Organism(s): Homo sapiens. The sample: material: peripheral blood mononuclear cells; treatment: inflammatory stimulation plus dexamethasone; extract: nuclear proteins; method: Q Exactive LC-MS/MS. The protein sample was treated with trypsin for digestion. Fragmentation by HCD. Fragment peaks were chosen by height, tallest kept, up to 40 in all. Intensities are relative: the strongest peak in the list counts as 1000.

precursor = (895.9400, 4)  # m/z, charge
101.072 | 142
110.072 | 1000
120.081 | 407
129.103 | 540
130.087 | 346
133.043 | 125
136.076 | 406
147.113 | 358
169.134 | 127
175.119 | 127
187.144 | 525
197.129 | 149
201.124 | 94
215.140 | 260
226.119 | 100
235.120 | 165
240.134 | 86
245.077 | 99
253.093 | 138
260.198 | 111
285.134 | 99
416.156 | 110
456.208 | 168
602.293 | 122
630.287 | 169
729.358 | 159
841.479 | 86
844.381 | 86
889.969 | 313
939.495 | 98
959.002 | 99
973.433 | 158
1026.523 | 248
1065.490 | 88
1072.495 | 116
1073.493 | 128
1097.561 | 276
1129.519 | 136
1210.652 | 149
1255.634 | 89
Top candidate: TLYDHVDEVTC[+57.0215]LAFHPTEQILASGSRDYTLK isolated at M+1
Reliability: probable, 85%
Modified residues: carbamidomethylation on C11 | Calculated mass: 3578.7351 Da | Intensity explained: 89% | Backbone bonds with an ion: 13 of 30
What each peak is: imm H = 110.07 | y1-H2O = 129.10 | a2 = 187.14 | imm F = 120.08 | imm Y = 136.08 | y1 = 147.11 | y1-NH3 = 130.09 | y16++ = 889.97 | y10 = 1097.56 | b2 = 215.14 | y9 = 1026.52 | b5 = 630.29 | int PTEQ = 456.21 | int HP = 235.12 | b6 = 729.36 | b8 = 973.43 | y11 = 1210.65 | b2-H2O = 197.13 | imm Q = 101.07 | int DH = 253.09 | b9 isotope = 1073.49 | imm C(cam) = 133.04 | a5 = 602.29 | b9 = 1072.50 | y2 = 260.20 | int YDH = 416.16 | int DE = 245.08 | int FH = 285.13 | y8 = 939.50 | int VT = 201.12 | b7 = 844.38